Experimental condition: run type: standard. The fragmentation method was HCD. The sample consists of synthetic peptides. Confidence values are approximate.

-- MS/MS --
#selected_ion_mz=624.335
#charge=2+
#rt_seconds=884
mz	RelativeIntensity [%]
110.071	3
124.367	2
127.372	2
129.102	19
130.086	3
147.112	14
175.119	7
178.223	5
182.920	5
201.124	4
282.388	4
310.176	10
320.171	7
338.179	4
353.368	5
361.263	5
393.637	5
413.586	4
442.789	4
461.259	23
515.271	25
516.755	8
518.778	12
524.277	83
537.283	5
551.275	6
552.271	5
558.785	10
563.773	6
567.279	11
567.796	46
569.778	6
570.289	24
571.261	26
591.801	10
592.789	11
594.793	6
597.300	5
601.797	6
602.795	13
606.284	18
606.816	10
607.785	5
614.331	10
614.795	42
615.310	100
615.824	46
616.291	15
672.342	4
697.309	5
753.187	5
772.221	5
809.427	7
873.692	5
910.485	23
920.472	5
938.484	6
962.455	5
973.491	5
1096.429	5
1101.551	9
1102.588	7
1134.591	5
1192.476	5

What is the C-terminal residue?
Residue: lysine (K).

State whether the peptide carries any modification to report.
The answer is no.

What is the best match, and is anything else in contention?
ISHTEEKLYK [secure, 99%]

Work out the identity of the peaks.
| m/z | ion |
|---|---|
| 147.112 | y1 |
| 310.176 | y2 |
| 809.427 | y6 |
| 910.485 | y7 |
| 524.277 | y8^2+ |
| 1134.591 | y9 |
| 567.796 | y9^2+ |
| 201.124 | b2 |
| 338.179 | b3 |
| 697.309 | b6 |
| 938.484 | b8 |
| 1101.551 | b9 |
| 551.275 | b9^2+ |
| 129.102 | y1-H2O |
| 130.086 | y1-NH3 |
| 515.271 | y8-H2O^2+ |
| 558.785 | y9-H2O^2+ |
| 320.171 | b3-H2O |
| 920.472 | b8-H2O |
| 615.824 | precursor-NH3^2+ |
| 110.071 | immonium H |